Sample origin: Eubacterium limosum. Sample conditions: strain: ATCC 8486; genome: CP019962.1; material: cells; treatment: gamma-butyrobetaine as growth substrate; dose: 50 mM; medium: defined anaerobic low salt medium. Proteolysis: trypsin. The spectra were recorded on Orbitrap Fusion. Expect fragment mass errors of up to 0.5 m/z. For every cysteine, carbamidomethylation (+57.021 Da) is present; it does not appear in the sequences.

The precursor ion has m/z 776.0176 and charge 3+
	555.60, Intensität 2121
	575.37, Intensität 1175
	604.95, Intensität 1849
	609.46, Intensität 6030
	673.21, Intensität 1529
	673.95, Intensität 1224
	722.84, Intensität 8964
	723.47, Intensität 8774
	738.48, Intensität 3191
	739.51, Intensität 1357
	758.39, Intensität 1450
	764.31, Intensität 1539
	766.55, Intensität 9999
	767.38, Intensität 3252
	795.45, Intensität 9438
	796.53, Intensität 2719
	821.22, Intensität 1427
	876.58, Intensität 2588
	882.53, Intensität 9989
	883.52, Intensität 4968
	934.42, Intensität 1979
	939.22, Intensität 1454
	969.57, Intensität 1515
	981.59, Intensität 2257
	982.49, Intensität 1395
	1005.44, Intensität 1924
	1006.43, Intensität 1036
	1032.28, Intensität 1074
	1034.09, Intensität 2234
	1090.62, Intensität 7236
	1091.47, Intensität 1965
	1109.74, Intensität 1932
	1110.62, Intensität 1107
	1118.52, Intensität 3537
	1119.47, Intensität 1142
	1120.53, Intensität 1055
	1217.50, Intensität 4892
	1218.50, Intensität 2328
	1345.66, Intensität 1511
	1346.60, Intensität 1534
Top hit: DN[Deamidated]CEDGEIALVQVSGYDAEIK
Certainty: strong
Calculated monoisotopic mass: 2325.0318 Da
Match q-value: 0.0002
Source protein: XRE family transcriptional regulator (B2M23_19735, A0AAC9W501)
Location: 133-153
Organism: Eubacterium limosum
Residues whose order the peaks leave open: D1-E7, D17-A18
Ion assignments:
	555.60, Intensität 2121 [y10++]
	575.37, Intensität 1175 [y5]
	604.95, Intensität 1849 [y11++]
	609.46, Intensität 6030 [b11++]
	673.21, Intensität 1529 [?]
	673.95, Intensität 1224 [?]
	722.84, Intensität 8964 [b13++]
	723.47, Intensität 8774 [?]
	738.48, Intensität 3191 [y6]
	739.51, Intensität 1357 [y6 13C]
	758.39, Intensität 1450 [?]
	764.31, Intensität 1539 [?]
	766.55, Intensität 9999 [b14++]
	767.38, Intensität 3252 [?]
	795.45, Intensität 9438 [y7]
	796.53, Intensität 2719 [y7 13C]
	821.22, Intensität 1427 [b7]
	876.58, Intensität 2588 [b16++]
	882.53, Intensität 9989 [y8]
	883.52, Intensität 4968 [y8 13C]
	934.42, Intensität 1979 [b8]
	939.22, Intensität 1454 [?]
	969.57, Intensität 1515 [b18++]
	981.59, Intensität 2257 [y9]
	982.49, Intensität 1395 [y9 13C]
	1005.44, Intensität 1924 [b9]
	1006.43, Intensität 1036 [b9 13C]
	1032.28, Intensität 1074 [?]
	1034.09, Intensität 2234 [b19++]
	1090.62, Intensität 7236 [b20++]
	1091.47, Intensität 1965 [?]
	1109.74, Intensität 1932 [y10]
	1110.62, Intensität 1107 [y10 13C]
	1118.52, Intensität 3537 [b10]
	1119.47, Intensität 1142 [b10 13C]
	1120.53, Intensität 1055 [?]
	1217.50, Intensität 4892 [b11]
	1218.50, Intensität 2328 [b11 13C]
	1345.66, Intensität 1511 [b12]
	1346.60, Intensität 1534 [b12 13C]